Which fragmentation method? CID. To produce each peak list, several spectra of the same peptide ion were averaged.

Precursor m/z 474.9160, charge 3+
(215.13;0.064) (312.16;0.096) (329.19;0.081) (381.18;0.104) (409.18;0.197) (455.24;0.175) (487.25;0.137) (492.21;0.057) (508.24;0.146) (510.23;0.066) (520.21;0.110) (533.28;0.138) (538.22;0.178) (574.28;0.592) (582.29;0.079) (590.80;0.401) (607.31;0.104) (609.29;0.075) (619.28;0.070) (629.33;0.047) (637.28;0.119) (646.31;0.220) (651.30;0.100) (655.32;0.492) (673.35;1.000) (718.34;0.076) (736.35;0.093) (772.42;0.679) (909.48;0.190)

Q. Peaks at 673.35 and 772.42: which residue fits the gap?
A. The residue matching the gap of 99.07 is valine (V), residue mass 99.07.

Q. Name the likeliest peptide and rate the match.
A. LEN(deam)GVHVVSGTPGR
Confidence: 0.99
Competing matches: -

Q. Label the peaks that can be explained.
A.
a2	215.13
y3-NH3	312.16
y3	329.19
int. N(deam)GVH	409.18
y9++	455.24
y5	487.25
y11++	533.28
y6	574.28
y12-NH3++	582.29
y12++	590.80
y13-H2O++	646.31
b6	651.30
y13++	655.32
y7	673.35
y8	772.42
y9	909.48

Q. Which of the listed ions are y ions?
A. y3, y5, y6, y7, y8, y9, y11, y12 and y13.

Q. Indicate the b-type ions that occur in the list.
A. b6.

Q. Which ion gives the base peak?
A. Assignment for m/z 673.35: y7, i.e. the last 7 residues (VSGTPGR), charge 1+.

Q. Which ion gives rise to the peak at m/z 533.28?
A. The identity of the m/z 533.28 peak is y11++: the last 11 residues (GVHVVSGTPGR), charge 2+.